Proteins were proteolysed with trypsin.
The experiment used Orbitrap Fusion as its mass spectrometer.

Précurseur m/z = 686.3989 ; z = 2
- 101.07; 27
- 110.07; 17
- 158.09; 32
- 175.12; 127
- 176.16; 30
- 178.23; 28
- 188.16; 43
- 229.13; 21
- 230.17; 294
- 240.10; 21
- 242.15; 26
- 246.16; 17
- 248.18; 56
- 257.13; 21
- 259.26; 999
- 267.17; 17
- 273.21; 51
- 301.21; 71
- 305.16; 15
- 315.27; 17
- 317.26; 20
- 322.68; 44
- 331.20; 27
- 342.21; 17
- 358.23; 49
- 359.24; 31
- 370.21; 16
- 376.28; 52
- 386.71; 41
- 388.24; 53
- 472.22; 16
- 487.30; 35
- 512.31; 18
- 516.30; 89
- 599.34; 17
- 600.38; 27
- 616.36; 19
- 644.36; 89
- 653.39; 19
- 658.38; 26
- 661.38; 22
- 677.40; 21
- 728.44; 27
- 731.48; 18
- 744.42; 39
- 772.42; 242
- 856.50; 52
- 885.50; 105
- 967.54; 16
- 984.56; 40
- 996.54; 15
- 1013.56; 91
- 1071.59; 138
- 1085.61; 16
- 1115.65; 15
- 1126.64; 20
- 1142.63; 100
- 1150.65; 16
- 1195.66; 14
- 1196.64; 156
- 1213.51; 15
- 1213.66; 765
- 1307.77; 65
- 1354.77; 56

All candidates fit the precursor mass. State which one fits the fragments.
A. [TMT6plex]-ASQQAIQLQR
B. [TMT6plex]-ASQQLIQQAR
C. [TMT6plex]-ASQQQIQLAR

C = [TMT6plex]-ASQQQIQLAR. Series b and y, matched ions: 9 for A, 11 for B and 17 for C.

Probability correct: 0.99
Marked peaks:
mz,ion
175.12,y1
246.16,y2
359.24,y3
487.30,y4
600.38,y5
728.44,y6
856.50,y7
984.56,y8
1071.59,y9
301.21,b1
388.24,b2
516.30,b3
644.36,b4
772.42,b5
885.50,b6
1013.56,b7
1126.64,b8
158.09,y1-NH3
229.13,y2-NH3
342.21,y3-NH3
967.54,y8-NH3
996.54,b7-NH3
273.21,a1
616.36,a4
744.42,a5
677.40,parent-H2O++
370.21,internal QQI
472.22,internal SQQQ
101.07,Imm-Q
230.17,intact tag